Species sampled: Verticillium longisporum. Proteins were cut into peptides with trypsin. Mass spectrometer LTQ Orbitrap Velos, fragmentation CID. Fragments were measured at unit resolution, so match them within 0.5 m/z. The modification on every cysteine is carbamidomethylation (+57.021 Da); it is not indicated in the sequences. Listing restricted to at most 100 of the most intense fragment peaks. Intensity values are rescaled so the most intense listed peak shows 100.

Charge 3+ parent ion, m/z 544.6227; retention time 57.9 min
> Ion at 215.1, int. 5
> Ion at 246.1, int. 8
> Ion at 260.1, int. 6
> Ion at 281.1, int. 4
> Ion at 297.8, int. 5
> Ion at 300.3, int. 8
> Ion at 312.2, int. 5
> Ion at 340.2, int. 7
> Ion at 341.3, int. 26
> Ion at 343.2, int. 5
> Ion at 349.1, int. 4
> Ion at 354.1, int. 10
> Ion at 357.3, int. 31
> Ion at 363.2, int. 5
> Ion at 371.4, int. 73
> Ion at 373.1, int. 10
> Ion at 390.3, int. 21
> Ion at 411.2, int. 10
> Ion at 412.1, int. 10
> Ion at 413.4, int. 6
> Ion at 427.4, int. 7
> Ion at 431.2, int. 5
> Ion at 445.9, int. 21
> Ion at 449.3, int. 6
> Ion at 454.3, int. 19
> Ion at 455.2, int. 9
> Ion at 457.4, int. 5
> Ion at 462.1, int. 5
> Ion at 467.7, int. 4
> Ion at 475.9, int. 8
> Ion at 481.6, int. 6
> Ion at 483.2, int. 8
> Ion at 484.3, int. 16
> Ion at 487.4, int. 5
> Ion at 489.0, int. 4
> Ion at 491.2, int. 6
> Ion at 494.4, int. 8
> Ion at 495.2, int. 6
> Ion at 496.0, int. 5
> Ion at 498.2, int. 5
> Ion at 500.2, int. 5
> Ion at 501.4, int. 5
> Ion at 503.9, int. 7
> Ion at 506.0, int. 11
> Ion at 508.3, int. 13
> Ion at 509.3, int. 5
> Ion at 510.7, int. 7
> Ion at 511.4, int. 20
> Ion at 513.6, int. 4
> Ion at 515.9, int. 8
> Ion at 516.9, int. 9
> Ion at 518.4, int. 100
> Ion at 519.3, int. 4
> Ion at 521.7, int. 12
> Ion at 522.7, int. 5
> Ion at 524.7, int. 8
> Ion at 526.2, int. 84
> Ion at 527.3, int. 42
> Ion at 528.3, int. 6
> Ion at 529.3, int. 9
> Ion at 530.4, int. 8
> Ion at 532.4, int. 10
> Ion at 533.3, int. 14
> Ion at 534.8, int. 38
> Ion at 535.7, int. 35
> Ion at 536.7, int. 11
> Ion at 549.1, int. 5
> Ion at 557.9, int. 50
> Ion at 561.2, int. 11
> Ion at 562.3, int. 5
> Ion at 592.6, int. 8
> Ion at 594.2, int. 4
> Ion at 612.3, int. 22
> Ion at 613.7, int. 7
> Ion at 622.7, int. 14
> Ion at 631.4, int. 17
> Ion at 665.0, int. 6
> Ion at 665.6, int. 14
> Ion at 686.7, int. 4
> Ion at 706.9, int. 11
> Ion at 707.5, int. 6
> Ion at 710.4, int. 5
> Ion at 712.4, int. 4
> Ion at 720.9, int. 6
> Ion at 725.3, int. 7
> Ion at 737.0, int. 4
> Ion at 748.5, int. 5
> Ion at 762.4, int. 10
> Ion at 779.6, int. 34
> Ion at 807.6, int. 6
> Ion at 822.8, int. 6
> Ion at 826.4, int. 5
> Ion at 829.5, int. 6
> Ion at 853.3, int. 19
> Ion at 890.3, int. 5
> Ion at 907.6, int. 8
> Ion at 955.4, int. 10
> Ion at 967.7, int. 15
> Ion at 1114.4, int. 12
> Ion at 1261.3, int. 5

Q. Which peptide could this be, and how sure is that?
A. NPDAITIQNFFPVR
Estimated confidence: 99%

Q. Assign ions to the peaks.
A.
- 371.4: y3
- 390.3: y6 2+
- 427.4: b8 2+
- 454.3: y7 2+
- 484.3: b9 2+
- 511.4: b5
- 518.4: y4
- 519.3: y4 iso1
- 557.9: b10 2+
- 612.3: b6
- 622.7: b11-H2O 2+
- 631.4: b11 2+
- 665.6: y5
- 762.4: y6-NH3
- 779.6: y6
- 907.6: y7
- 967.7: b9

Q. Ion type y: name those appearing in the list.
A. y3, y4, y5, y6 and y7.

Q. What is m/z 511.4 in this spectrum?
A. m/z 511.4 = b5; the first 5 residues (NPDAI), charge 1+.